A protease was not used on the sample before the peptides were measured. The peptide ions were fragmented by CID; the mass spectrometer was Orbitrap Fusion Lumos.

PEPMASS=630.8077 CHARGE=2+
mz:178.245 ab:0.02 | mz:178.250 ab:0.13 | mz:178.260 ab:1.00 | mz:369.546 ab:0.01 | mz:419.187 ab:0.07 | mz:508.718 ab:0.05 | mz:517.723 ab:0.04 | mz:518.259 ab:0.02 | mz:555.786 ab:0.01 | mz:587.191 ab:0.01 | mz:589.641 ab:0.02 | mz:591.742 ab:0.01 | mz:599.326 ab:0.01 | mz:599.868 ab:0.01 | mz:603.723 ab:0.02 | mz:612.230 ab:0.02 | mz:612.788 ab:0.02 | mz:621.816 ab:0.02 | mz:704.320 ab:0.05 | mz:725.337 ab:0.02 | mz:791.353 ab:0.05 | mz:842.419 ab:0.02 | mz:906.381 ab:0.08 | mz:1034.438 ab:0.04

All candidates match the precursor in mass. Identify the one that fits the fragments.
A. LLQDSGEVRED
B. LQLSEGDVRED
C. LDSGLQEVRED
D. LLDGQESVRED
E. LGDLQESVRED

Final answer: A, LLQDSGEVRED.

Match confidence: confident
Matched peaks: 419.19: y3, 508.72: y9-H2O++, 517.72: y9++, 518.26: y4, 704.32: y6, 791.35: y7, 842.42: b8, 906.38: y8, 1034.44: y9